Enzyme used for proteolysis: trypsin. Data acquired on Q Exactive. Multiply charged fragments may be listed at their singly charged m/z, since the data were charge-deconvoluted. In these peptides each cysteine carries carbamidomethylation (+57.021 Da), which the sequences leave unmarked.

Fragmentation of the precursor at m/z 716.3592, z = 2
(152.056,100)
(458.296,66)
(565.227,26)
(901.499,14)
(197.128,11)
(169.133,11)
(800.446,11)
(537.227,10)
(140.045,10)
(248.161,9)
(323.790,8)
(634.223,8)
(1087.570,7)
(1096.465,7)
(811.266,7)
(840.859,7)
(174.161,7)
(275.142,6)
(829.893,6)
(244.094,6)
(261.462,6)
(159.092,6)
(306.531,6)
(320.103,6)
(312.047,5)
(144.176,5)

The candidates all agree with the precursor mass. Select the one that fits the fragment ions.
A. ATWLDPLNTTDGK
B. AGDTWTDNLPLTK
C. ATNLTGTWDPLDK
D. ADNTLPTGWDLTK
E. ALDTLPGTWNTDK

The peptide is AGDTWTDNLPLTK (B). Matching b and y ions: 0 for A, 6 for B, 0 for C, 1 for D and 0 for E.

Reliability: confident, 99%
Labelled peaks: 248.161 is y2, 458.296 is y4, 800.446 is y7, 901.499 is y8, 1087.570 is y9, 244.094 is b3, 159.092 is W immonium